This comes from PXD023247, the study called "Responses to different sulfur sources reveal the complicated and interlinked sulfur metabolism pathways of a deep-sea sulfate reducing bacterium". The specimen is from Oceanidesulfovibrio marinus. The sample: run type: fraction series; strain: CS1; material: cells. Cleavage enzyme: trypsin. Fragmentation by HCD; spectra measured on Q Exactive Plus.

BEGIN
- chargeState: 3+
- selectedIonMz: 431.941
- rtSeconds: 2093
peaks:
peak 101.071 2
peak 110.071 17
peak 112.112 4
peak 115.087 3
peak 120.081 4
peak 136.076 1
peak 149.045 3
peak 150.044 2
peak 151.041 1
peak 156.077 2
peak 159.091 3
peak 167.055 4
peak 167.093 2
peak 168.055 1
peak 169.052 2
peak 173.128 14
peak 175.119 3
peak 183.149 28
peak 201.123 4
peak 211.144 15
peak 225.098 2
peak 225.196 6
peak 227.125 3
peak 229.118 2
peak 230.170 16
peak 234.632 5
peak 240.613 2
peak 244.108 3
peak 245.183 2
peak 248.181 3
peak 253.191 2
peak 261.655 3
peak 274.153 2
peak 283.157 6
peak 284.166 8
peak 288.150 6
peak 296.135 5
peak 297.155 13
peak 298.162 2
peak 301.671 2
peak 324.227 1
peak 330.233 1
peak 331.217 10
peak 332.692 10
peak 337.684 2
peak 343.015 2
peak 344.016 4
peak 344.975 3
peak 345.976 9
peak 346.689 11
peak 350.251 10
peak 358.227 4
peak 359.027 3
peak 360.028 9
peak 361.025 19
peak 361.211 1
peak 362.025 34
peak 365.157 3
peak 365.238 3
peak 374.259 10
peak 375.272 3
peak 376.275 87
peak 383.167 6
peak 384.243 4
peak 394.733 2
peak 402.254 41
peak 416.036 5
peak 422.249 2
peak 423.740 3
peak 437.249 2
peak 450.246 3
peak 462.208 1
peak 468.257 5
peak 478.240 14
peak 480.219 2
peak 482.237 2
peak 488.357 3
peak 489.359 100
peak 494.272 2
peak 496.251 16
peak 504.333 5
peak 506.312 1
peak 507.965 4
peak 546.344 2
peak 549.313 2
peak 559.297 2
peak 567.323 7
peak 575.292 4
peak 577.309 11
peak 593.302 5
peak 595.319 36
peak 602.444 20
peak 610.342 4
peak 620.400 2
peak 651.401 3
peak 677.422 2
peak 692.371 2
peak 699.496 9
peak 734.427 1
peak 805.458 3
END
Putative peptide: TGHSLVPLLK[+229.1629] (0.99)
Theoretical neutral mass: 1292.8019 Da | Matched intensity: 57% | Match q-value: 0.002 | Protein: Adenylosuccinate lyase (DQK91_02565, A0A6P1ZM09) | Position in protein: 78-87 | Stretches of unproven order: T1-H3
Annotated peaks: imm H = 110.071 | internal SL-CO = 173.128 | internal PL-CO = 183.149 | internal SL = 201.123 | internal PL = 211.144 | internal HS = 225.098 | cleaved tag = 230.170 | y2^2 = 245.183 | b3 = 296.135 | b6^2 = 298.162 | internal PLL = 324.227 | b7-H2O^2 = 337.684 | b7^2 = 346.689 | y4^2 = 350.251 | b4-H2O = 365.157 | y1 = 376.275 | b4 = 383.167 | internal HSLV = 437.249 | a5 = 468.257 | b5-H2O = 478.240 | y2 = 489.359 | b5 = 496.251 | a6 = 567.323 | b6-H2O = 577.309 | b6 = 595.319 | y3 = 602.444 | b7 = 692.371 | y4 = 699.496 | b8 = 805.458